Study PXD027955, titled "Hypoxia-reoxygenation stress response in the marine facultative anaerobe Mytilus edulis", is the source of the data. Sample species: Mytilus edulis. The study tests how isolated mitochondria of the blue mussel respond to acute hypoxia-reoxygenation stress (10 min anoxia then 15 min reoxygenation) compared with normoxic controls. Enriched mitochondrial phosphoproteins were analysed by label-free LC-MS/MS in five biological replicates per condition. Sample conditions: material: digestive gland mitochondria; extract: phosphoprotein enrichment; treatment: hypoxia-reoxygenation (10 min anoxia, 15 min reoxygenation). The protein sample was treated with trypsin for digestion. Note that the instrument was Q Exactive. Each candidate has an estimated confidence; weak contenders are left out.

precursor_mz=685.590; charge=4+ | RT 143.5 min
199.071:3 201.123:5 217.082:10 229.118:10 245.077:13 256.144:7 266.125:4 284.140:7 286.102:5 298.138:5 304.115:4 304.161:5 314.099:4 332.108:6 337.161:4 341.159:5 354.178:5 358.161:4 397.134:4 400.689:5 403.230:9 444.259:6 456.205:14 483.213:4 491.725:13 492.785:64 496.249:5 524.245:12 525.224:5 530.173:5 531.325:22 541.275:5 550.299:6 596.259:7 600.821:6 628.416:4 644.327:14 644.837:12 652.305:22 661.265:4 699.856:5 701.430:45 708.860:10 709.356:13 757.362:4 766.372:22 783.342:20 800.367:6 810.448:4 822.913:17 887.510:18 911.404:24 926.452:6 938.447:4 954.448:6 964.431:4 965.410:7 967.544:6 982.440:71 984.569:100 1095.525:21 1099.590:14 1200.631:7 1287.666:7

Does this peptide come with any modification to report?
None to report.

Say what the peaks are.
304.16 is y_2+ +ER, 403.23 is y_3+ +V, 531.33 is y_4+ +K, 701.43 is y_6+ +GI, 887.51 is y_7+ +W, 444.26 is y_7++, 984.57 is y_8+ +P, 492.79 is y_8++, 1099.59 is y_9+ +D, 550.30 is y_9++, 1200.63 is y_10+ +T, 600.82 is y_10++, 1287.67 is y_11+ +S, 708.86 is y_12++ +E, 766.37 is y_13++ +D, 822.91 is y_14++ +L, 982.44 is b_9+, 491.73 is b_9++, 1095.53 is b_10+ +I, 967.54 is y_8-NH3+, 699.86 is y_12-H2O++, 757.36 is y_13-H2O++, 298.14 is b_3-H2O+, 964.43 is b_9-H2O+, 965.41 is b_9-NH3+, 483.21 is b_9-NH3++, 954.45 is a_9+, 199.07 is internal ES-H2O, 201.12 is internal SI, 217.08 is internal ES, 229.12 is internal LD, 245.08 is internal DE, 256.14 is internal PW-CO, 266.13 is internal QH, 284.14 is internal PW, 286.10 is internal STD-H2O, 304.12 is internal STD, 314.10 is internal DES-H2O, 332.11 is internal DES, 341.16 is internal PWG, 358.16 is internal LDE, 525.22 is internal QMQH, 709.36 is y_12++ isotope

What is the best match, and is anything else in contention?
1) DSIAAQMQHILDESTDPWGIKVER, probability 0.98

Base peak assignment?
The peak at m/z 984.569 is y_8+: the last 8 residues (PWGIKVER), charge 1+.